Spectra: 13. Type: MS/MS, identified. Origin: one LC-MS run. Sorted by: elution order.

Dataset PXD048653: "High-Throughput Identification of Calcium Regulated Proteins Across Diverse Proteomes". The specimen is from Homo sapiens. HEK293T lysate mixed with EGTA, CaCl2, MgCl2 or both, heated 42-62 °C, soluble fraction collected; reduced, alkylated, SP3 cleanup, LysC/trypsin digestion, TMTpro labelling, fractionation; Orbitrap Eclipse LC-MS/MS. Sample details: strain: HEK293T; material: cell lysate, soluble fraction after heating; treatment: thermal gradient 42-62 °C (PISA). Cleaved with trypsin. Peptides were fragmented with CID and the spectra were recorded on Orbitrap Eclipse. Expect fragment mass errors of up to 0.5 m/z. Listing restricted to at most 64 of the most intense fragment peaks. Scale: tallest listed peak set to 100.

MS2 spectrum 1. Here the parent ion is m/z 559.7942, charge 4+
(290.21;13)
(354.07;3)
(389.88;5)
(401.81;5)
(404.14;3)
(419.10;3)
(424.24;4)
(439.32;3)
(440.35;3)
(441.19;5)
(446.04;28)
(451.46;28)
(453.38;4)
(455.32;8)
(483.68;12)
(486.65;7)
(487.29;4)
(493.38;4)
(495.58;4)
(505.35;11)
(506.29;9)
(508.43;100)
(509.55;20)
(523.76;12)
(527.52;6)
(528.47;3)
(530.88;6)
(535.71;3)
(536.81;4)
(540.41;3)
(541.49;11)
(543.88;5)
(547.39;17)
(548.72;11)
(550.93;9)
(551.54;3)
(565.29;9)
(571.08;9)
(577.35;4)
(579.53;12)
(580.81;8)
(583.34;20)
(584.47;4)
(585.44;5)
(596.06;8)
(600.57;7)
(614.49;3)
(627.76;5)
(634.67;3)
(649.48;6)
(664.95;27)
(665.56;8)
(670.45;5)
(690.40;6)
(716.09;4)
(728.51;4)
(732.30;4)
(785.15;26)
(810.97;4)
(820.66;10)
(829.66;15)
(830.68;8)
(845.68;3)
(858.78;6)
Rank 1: (tmtpro)-EGTGSTATSSSSTAGAAGK(tmtpro) (very high, 99%)
Precursor mass error: +0.1 ppm
Intensity explained: 43%
Backbone bonds with an ion: 8 of 18
Interpreted peaks:
m/z 451.46: y1+
m/z 508.43: y2+
m/z 509.55: y2+ isotope
m/z 527.52: y9++
m/z 571.08: y10++
m/z 579.53: y3+
m/z 614.49: y11++
m/z 649.48: b4+
m/z 664.95: y12++
m/z 785.15: b15-H2O++
m/z 820.66: b16-H2O++
m/z 829.66: b16++

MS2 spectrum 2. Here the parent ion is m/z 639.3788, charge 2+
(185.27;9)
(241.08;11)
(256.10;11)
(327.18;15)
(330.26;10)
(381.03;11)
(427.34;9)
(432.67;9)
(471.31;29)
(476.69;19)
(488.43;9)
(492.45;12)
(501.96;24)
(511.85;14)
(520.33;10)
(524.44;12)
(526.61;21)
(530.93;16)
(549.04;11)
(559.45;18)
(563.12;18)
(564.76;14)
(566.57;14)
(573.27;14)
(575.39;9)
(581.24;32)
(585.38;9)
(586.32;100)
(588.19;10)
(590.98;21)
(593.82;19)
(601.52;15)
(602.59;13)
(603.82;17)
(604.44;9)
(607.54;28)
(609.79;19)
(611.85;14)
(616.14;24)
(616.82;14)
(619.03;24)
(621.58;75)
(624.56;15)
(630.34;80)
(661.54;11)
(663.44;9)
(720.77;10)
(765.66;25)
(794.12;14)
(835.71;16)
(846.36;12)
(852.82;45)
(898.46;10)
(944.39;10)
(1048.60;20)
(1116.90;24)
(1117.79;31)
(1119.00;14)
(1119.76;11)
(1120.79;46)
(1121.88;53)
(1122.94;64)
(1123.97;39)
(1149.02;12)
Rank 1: (ac)-AAAAVSSAK(tmtpro)R (high, 90%)
Precursor mass error: +0.5 ppm
Intensity explained: 18%
Backbone bonds with an ion: 6 of 9
Interpreted peaks:
m/z 185.27: b2+
m/z 256.10: b3+
m/z 327.18: b4+
m/z 476.69: y6++
m/z 607.54: y2+
m/z 630.34: parent-H2O++
m/z 661.54: y3-NH3+
m/z 765.66: y4+
m/z 852.82: y5+

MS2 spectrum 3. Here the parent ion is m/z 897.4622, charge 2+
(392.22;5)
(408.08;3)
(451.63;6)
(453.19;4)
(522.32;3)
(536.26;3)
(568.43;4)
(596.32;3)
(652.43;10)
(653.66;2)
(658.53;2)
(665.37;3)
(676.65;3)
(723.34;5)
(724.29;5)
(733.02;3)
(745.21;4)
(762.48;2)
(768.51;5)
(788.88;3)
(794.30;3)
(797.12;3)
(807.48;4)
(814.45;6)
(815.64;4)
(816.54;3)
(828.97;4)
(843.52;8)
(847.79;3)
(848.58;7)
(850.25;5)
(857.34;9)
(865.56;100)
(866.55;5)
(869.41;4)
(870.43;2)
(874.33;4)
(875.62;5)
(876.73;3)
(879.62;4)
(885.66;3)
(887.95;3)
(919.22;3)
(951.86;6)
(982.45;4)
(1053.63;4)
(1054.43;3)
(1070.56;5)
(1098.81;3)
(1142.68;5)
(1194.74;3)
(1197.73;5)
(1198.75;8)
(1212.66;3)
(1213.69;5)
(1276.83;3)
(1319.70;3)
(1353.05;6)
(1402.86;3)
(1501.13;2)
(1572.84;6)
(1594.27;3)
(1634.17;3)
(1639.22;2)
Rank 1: (tmtpro)-SSGC(cam)FPNM(ox)AAK(tmtpro) (high, 90%)
Precursor mass error: +0.1 ppm
Intensity explained: 5%
Backbone bonds with an ion: 4 of 10
Interpreted peaks:
m/z 658.53: y9++
m/z 843.52: b5+
m/z 1098.81: y7+
m/z 1402.86: y10+

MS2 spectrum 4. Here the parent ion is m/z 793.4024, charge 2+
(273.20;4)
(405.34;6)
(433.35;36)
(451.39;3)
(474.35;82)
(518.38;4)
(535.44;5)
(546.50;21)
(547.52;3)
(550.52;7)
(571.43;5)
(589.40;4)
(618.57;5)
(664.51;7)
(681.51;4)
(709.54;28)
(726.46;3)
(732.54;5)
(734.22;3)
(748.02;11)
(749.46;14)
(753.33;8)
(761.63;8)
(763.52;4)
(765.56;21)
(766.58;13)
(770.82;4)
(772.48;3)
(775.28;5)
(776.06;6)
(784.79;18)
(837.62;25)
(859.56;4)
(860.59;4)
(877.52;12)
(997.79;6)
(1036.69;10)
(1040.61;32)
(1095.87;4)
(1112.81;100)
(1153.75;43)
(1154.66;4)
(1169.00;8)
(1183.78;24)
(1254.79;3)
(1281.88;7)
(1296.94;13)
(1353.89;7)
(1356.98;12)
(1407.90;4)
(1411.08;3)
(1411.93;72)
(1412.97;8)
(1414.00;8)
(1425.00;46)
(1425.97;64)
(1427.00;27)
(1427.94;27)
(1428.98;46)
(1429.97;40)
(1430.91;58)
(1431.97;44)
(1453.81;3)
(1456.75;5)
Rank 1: (tmtpro)-QLYQC(cam)DAIDR (very high, 99%)
Precursor mass error: +0.7 ppm
Intensity explained: 52%
Backbone bonds with an ion: 9 of 9
Interpreted peaks:
m/z 273.20: y2-NH3+
m/z 405.34: a1+
m/z 433.35: b1+
m/z 474.35: y4+
m/z 518.38: a2+
m/z 546.50: b2+
m/z 547.52: b2+ isotope
m/z 571.43: y5-H2O+
m/z 589.40: y5+
m/z 681.51: a3+
m/z 709.54: b3+
m/z 732.54: y6-NH3+
m/z 749.46: y6+
m/z 784.79: parent-H2O++
m/z 837.62: b4+
m/z 859.56: y7-H2O+
m/z 860.59: y7-NH3+
m/z 877.52: y7+
m/z 997.79: b5+
m/z 1040.61: y8+
m/z 1112.81: b6+
m/z 1153.75: y9+
m/z 1154.66: y9+ isotope
m/z 1183.78: b7+
m/z 1296.94: b8+
m/z 1411.93: b9+
m/z 1412.97: b9+ isotope

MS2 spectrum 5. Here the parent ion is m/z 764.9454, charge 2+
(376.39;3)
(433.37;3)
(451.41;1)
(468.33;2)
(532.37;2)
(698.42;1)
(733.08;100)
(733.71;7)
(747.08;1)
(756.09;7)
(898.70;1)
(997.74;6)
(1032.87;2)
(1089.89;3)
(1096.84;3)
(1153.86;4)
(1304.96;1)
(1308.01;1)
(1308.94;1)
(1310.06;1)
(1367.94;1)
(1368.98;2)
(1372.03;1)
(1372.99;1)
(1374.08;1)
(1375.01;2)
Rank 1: (tmtpro)-AGPPASIVPLM(ox)R (high, 90%)
Precursor mass error: -0.3 ppm
Intensity explained: 18%
Backbone bonds with an ion: 4 of 11
Interpreted peaks:
m/z 376.39: b1+
m/z 433.37: b2+
m/z 532.37: y4+
m/z 756.09: parent-H2O++
m/z 898.70: b7+
m/z 997.74: b8+
m/z 1096.84: y10+
m/z 1153.86: y11+

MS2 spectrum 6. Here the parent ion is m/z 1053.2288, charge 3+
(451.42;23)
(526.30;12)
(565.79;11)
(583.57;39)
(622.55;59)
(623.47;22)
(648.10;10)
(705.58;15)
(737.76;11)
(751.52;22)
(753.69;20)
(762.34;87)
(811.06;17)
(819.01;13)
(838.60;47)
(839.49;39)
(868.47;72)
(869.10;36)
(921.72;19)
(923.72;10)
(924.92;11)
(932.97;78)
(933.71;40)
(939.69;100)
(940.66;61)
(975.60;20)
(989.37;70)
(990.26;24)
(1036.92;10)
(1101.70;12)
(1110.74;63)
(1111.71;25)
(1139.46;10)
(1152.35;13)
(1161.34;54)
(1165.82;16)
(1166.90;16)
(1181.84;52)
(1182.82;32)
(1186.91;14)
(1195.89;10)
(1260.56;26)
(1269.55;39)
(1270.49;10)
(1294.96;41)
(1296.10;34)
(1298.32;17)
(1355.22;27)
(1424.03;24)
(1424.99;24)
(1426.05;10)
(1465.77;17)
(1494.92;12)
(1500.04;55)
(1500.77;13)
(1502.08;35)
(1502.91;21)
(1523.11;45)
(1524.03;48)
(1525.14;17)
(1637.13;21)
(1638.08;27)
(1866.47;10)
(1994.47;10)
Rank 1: (tmtpro)-K(tmtpro)AIEDEGGNPDEIEITSEGNK(tmtpro) (very high, 99%)
Precursor mass error: +1.2 ppm
Intensity explained: 47%
Backbone bonds with an ion: 11 of 20
Interpreted peaks:
m/z 451.42: y1+
m/z 526.30: b4++
m/z 583.57: b5++
m/z 622.55: y3+
m/z 623.47: y3+ isotope
m/z 648.10: b6++ or y9++
m/z 737.76: b1+
m/z 751.52: y4+
m/z 762.34: b9++
m/z 838.60: y5+
m/z 921.72: b3+ or y6-H2O+
m/z 923.72: b12-H2O++ or y15-H2O++
m/z 939.69: y6+
m/z 940.66: y6+ isotope
m/z 989.37: b13++
m/z 1165.82: b5+
m/z 1166.90: y19-H2O++
m/z 1181.84: y8+
m/z 1182.82: y8+ isotope
m/z 1294.96: b6+ or y9+
m/z 1424.03: y10+
m/z 1424.99: y10+ isotope
m/z 1523.11: b9+
m/z 1524.03: b9+ isotope

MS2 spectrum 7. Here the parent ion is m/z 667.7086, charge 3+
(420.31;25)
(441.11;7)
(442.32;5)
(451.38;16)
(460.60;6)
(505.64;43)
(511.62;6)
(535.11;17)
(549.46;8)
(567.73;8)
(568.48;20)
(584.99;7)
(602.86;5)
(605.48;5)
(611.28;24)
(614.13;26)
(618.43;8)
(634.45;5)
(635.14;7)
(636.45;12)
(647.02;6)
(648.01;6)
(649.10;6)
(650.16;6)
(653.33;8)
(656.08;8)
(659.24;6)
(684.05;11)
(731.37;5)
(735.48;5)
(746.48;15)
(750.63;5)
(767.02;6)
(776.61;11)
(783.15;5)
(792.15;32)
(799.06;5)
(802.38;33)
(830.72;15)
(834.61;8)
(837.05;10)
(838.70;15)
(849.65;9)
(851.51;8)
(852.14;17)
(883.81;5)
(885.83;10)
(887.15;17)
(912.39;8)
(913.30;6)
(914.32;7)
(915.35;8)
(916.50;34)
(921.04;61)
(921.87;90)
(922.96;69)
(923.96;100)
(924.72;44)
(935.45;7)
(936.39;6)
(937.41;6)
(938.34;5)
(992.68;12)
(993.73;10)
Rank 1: (tmtpro)-TVLQMDELK(tmtpro)C(cam)R (high, 90%)
Precursor mass error: -0.2 ppm
Intensity explained: 8%
Backbone bonds with an ion: 4 of 10
Interpreted peaks:
m/z 505.64: y5++
m/z 618.43: b3+
m/z 746.48: b4+
m/z 914.32: b10++
m/z 992.68: b6+

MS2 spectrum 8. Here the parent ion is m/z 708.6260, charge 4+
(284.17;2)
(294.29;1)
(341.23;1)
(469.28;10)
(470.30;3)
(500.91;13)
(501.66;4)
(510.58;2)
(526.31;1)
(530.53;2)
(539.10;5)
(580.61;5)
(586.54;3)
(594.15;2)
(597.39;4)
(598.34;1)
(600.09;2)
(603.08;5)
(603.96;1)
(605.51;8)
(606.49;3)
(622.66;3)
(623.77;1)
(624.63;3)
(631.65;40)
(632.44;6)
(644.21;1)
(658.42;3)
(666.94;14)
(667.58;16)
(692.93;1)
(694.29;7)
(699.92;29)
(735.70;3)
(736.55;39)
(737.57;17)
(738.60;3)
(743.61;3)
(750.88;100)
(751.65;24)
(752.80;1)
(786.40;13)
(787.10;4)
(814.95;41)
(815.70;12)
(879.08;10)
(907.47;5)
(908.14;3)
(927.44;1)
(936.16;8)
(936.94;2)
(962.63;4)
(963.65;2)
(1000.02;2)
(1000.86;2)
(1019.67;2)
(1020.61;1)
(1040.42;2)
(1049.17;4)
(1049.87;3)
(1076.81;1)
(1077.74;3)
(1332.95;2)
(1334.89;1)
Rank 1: (tmtpro)-ATQMPEGGQGAPPMYQLYK(tmtpro)R (high, 90%)
Precursor mass error: -0.2 ppm
Intensity explained: 58%
Backbone bonds with an ion: 7 of 19
Interpreted peaks:
m/z 605.51: b3+
m/z 606.49: b3+ isotope
m/z 622.66: b10-H2O++
m/z 631.65: b10++
m/z 666.94: b11++
m/z 736.55: b4+
m/z 737.57: b4+ isotope
m/z 750.88: y9++
m/z 786.40: y10++
m/z 814.95: y11++
m/z 815.70: b5-H2O+
m/z 907.47: y13++
m/z 962.63: b6+
m/z 963.65: b6+ isotope

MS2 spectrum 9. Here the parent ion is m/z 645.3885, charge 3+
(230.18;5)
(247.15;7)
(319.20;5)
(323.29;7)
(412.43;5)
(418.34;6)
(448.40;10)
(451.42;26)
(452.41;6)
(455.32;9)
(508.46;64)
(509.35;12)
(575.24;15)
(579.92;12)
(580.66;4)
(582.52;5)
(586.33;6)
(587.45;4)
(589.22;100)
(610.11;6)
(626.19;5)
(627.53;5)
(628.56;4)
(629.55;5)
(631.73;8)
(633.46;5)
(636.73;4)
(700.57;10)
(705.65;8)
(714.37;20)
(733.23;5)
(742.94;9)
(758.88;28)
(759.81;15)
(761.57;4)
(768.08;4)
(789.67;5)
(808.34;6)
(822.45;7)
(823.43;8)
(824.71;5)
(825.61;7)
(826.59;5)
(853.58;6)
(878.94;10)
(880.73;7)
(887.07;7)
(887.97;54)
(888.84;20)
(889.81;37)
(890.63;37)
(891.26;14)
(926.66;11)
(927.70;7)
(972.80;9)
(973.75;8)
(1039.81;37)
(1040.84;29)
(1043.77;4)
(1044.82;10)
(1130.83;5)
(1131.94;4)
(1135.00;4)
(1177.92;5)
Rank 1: (tmtpro)-IYPTFLHLHGK(tmtpro) (very high, 99%)
Precursor mass error: +0.1 ppm
Intensity explained: 47%
Backbone bonds with an ion: 7 of 10
Interpreted peaks:
m/z 323.29: y3++
m/z 418.34: b1+
m/z 448.40: y5++
m/z 451.42: y1+
m/z 452.41: y1+ isotope
m/z 508.46: y2+
m/z 509.35: y2+ isotope
m/z 579.92: b7-H2O++
m/z 589.22: b7++
m/z 627.53: y3-H2O+
m/z 714.37: b9++
m/z 758.88: y10++
m/z 761.57: b4-H2O+
m/z 926.66: b5+
m/z 927.70: b5+ isotope
m/z 1039.81: b6+
m/z 1040.84: b6+ isotope

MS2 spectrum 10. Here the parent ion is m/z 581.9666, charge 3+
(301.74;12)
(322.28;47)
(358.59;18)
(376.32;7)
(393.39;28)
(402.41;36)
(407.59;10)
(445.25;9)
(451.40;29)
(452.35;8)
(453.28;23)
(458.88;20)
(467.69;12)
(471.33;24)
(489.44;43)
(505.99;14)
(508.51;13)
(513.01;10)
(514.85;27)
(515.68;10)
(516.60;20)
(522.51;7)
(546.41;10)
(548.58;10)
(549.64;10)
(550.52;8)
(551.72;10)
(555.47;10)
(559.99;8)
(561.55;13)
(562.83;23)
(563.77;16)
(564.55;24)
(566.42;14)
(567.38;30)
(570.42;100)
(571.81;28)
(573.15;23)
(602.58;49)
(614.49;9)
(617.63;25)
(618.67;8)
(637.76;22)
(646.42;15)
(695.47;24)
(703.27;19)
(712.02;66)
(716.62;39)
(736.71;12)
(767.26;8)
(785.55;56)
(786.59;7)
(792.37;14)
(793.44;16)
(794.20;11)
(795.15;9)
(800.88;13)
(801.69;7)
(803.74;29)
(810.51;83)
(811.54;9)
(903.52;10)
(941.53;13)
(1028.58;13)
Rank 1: (tmtpro)-ALINSMDQNMFR (very high, 99%)
Precursor mass error: +0.6 ppm
Intensity explained: 48%
Backbone bonds with an ion: 11 of 11
Interpreted peaks:
m/z 322.28: y2+
m/z 376.32: b1+
m/z 402.41: b5++
m/z 453.28: y3+
m/z 471.33: y7++
m/z 489.44: b2+
m/z 514.85: y8++
m/z 516.60: b7-H2O++
m/z 567.38: y4+
m/z 571.81: y9++
m/z 602.58: b3+
m/z 646.42: b9++
m/z 695.47: y5+
m/z 712.02: b10++
m/z 716.62: b4+
m/z 785.55: b11++
m/z 810.51: y6+
m/z 811.54: y6+ isotope
m/z 941.53: y7+
m/z 1028.58: y8+

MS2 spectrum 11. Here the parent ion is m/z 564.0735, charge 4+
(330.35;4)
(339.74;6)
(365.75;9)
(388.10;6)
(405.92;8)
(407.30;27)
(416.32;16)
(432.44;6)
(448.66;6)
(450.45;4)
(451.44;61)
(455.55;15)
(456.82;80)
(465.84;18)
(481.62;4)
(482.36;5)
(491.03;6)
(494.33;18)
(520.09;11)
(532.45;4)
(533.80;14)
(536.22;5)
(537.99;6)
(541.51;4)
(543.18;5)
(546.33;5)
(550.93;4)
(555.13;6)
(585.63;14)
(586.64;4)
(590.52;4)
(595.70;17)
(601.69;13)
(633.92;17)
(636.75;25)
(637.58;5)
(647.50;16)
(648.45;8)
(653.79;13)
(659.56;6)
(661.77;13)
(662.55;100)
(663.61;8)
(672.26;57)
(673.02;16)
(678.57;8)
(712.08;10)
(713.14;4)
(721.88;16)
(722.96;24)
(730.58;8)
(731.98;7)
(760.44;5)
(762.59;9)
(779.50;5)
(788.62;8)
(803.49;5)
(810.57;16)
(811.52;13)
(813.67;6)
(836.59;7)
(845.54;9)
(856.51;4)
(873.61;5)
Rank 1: (tmtpro)-APSVATVGSIC(cam)DLNLK(tmtpro) (very high, 99%)
Precursor mass error: -2.1 ppm
Intensity explained: 32%
Backbone bonds with an ion: 8 of 15
Interpreted peaks:
m/z 451.44: y1+
m/z 494.33: b8++
m/z 533.80: y6++
m/z 633.92: y8++
m/z 662.55: y9++
m/z 678.57: y3+
m/z 712.08: y10++
m/z 722.96: b12-H2O++
m/z 730.58: b5+
m/z 762.59: y11++
m/z 845.54: b14++

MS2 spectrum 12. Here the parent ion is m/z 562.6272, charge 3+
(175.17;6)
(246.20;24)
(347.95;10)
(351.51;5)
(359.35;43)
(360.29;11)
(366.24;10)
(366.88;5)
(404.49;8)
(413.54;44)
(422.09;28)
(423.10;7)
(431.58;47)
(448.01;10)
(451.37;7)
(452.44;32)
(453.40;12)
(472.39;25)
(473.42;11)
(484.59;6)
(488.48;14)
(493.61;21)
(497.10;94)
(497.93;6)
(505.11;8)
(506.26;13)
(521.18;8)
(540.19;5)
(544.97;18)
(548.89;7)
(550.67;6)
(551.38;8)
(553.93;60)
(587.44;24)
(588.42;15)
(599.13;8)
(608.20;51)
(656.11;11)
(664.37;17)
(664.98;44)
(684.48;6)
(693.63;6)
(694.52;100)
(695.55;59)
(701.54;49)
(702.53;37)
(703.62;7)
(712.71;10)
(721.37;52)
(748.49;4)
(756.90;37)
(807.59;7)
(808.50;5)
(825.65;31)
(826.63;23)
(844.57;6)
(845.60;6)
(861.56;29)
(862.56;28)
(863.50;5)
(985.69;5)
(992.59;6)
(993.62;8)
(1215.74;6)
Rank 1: (tmtpro)-FLEMC(cam)NDLLAR (very high, 99%)
Precursor mass error: -0.2 ppm
Intensity explained: 59%
Backbone bonds with an ion: 9 of 10
Interpreted peaks:
m/z 175.17: y1+
m/z 246.20: y2+
m/z 347.95: b3++
m/z 351.51: y6++
m/z 359.35: y3+
m/z 360.29: y3+ isotope
m/z 413.54: b4++
m/z 431.58: y7++
m/z 452.44: b1+
m/z 453.40: b1+ isotope
m/z 472.39: y4+
m/z 484.59: b5-H2O++
m/z 493.61: b5++
m/z 497.10: y8++
m/z 587.44: y5+
m/z 599.13: b7-H2O++
m/z 608.20: b7++
m/z 664.37: b8++
m/z 684.48: y6-NH3+
m/z 694.52: b3+
m/z 695.55: b3+ isotope
m/z 701.54: y6+
m/z 807.59: b4-H2O+
m/z 825.65: b4+
m/z 844.57: y7-NH3+
m/z 861.56: y7+
m/z 985.69: b5+
m/z 992.59: y8+

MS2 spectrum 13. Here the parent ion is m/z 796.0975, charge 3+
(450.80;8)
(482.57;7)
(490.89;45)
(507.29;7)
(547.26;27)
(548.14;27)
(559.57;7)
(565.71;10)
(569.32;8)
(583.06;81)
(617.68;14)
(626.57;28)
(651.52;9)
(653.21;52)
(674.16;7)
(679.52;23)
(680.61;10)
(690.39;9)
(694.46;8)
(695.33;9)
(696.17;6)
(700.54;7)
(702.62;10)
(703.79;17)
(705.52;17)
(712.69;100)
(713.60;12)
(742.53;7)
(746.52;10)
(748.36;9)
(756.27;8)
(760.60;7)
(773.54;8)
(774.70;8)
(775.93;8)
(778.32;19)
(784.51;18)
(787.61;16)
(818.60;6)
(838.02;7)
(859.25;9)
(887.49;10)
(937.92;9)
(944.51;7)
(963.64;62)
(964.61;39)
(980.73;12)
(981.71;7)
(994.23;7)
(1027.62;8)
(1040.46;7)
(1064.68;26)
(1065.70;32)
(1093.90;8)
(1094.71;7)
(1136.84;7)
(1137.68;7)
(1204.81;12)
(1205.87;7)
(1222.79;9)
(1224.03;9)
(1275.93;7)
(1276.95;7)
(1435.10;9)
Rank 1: (tmtpro)-FINPFGLASATPATSTSMIR (high, 90%)
Precursor mass error: +0.8 ppm
Intensity explained: 58%
Backbone bonds with an ion: 8 of 19
Interpreted peaks:
m/z 482.57: y9++
m/z 490.89: b6++
m/z 559.57: y11-H2O++
m/z 583.06: b8++
m/z 626.57: b9++
m/z 651.52: a3+
m/z 653.21: b10-H2O++
m/z 679.52: b3+
m/z 680.61: b3+ isotope
m/z 694.46: y6+
m/z 703.79: b11-H2O++ or y14++
m/z 712.69: b11++
m/z 787.61: b13-H2O++
m/z 838.02: b14-H2O++
m/z 963.64: y9+
m/z 964.61: y9+ isotope
m/z 980.73: b6+
m/z 981.71: b6+ isotope
m/z 1064.68: y10+
m/z 1093.90: b7+
m/z 1094.71: b7+ isotope
m/z 1136.84: a8+
m/z 1222.79: y12+